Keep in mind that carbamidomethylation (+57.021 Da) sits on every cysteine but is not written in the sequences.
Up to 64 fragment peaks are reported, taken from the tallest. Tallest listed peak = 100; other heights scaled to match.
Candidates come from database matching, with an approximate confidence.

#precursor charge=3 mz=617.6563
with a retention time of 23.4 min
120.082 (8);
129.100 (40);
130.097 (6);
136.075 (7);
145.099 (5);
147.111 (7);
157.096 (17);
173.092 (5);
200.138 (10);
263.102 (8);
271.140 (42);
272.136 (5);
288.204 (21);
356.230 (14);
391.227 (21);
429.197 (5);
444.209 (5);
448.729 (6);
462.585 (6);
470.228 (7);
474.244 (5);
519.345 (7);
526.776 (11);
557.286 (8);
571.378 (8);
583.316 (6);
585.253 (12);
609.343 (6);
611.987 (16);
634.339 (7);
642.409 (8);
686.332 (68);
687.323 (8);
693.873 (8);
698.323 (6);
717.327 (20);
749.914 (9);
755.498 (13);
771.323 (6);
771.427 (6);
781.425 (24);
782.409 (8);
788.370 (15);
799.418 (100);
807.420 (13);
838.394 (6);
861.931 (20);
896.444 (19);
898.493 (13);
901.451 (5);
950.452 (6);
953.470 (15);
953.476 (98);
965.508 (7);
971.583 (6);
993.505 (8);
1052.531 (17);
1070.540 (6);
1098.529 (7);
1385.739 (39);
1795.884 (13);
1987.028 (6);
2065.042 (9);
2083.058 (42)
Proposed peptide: KGEEIEIVGDFDKPFK
Confidence in the match: secure
Runners-up: nothing close
PTMs: none | Chemical formula: C85H131N19O27 | Precursor error: +0.5 ppm | Share of listed intensity explained: 39% | Bond coverage: 10 of 15 | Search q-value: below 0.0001 | Residues the ladder does not order: G2-E4, F11-K13, P14-F15
Peak labels:
- 120.082: immonium F
- 147.111: y1
- 391.227: y3
- 429.197: GEEI internal
- 444.209: b4
- 448.729: y7++
- 526.776: y9++
- 557.286: b5
- 583.316: y10++
- 611.987: prec-NH3+++
- 686.332: b6
- 771.427: a7
- 781.425: y6
- 799.418: b7
- 861.931: y15++
- 896.444: y7
- 898.493: b8
- 953.470: y8
- 1052.531: y9
- 1070.540: b10

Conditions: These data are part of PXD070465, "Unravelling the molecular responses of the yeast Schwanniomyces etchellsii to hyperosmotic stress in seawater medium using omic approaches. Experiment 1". Recorded for this sample: organism: Schwanniomyces etchellsii; strain: CECT 11406; material: yeast cells. Proteolysis: trypsin. Analysis was carried out on TripleTOF 6600+.